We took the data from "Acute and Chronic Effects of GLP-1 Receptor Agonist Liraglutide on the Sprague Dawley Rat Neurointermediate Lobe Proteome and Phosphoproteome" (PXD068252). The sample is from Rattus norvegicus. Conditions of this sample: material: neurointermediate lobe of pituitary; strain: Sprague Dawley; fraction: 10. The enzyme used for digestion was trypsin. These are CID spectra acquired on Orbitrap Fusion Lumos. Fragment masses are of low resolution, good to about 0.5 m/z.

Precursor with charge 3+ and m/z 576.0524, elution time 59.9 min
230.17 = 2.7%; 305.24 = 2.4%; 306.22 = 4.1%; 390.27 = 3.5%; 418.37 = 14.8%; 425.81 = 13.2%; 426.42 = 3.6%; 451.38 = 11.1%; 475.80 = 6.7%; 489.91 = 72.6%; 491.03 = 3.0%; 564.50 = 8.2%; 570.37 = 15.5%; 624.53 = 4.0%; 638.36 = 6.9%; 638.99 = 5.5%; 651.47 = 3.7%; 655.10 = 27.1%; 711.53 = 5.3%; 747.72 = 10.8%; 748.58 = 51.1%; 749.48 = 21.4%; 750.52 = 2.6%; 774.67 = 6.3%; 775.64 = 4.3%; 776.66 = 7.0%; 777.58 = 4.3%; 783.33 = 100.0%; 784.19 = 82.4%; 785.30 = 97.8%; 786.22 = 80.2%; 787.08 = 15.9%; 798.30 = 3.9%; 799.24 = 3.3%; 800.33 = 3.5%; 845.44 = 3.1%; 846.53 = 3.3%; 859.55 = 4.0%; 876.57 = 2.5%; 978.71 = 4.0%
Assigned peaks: 451.38 -> y1 +K[TMTpro], 564.50 -> y2 +L, 651.47 -> y3 +S, 748.58 -> y4 +P, 876.57 -> y5 +Q, 655.10 -> y6^2 +K[TMTpro], 418.37 -> b1 +[TMTpro]-I, 425.81 -> b2^2 +K[TMTpro], 978.71 -> b3 +Q, 489.91 -> b3^2, 859.55 -> y5-NH3, 390.27 -> a1, 570.37 -> parent-H2O^3, 749.48 -> y4+i
Proposed sequence: [TMTpro]-IK[TMTpro]QPSLK[TMTpro] [99%]
Elemental formula: C61[13C]21H143N13[15N]6O19; Calculated monoisotopic mass: 1725.1334 Da; Mass error: +1.1 ppm; Cleavages seen: 6 of 6; Protein match: SPARC/osteonectin, cwcv and kazal like domains proteoglycan 2 (Spock2, A0ABK0M3A9); Location: 121-127; Order taken from the database: none